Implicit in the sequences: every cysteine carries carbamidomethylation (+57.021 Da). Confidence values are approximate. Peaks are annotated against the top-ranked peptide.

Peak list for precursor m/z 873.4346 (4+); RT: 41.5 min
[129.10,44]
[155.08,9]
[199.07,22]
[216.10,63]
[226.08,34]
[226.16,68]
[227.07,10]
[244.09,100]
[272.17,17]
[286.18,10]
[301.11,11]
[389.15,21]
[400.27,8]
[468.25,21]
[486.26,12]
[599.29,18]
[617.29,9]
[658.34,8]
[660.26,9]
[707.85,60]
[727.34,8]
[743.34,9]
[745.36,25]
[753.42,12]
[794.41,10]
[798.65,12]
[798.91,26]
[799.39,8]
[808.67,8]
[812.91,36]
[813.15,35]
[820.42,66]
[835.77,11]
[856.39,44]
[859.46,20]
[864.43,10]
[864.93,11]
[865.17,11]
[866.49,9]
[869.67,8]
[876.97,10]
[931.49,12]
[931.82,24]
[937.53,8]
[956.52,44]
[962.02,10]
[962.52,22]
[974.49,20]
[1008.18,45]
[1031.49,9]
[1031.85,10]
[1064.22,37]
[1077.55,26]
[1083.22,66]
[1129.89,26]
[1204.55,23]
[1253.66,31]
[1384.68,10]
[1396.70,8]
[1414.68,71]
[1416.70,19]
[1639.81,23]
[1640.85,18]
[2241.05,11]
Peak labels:
- y2 +PR, 272.17
- y3 +K, 400.27
- y5 +EE, 658.34
- y11, 1204.55
- y13 +PL, 1414.68
- y13(2+), 707.85
- y15 +PK, 1639.81
- y15(2+), 820.42
- y16(2+) +L, 876.97
- y18(2+) +GL, 962.02
- y23(3+), 835.77
- y24(3+) +A, 859.46
- y26(2+) +SE, 1396.70
- y26(3+), 931.49
- y27(3+) +E, 974.49
- y28(3+) +T, 1008.18
- y29(3+) +A, 1031.85
- y30(3+) +P, 1064.22
- y31(3+) +G, 1083.22
- b2 +NE, 244.09
- b3 +G, 301.11
- b14(2+), 727.34
- b2-H2O, 226.08
- b2-NH3, 227.07
- a2, 216.10
- internal GP, 155.08
- internal PK, 226.16
- internal LKED, 486.26
Rank 1: NEGPATESEAPLKEDGLLPKPLSSGGEEEEKPR
Confidence in the match: 99%
Modifications: none; Elemental formula: C148H240N40O57; Monoisotopic mass: 3489.7111 Da; Mass error: -0.5 ppm; Matched intensity: 55%; Bond coverage: 17 of 32; Source protein: Cell cycle and apoptosis regulator protein 2 (CCAR2, Q8N163); Protein positions: 604-636; Protein's organism: Homo sapiens; Measured neutral mass: 3489.709 Da; Order not shown by the fragments: N1-E2, S8-E9, P11-E14, G16-L17, P19-K20, P21-L22, S23-E28, P32-R33

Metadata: Source species: Homo sapiens. Fragment ions were generated by HCD.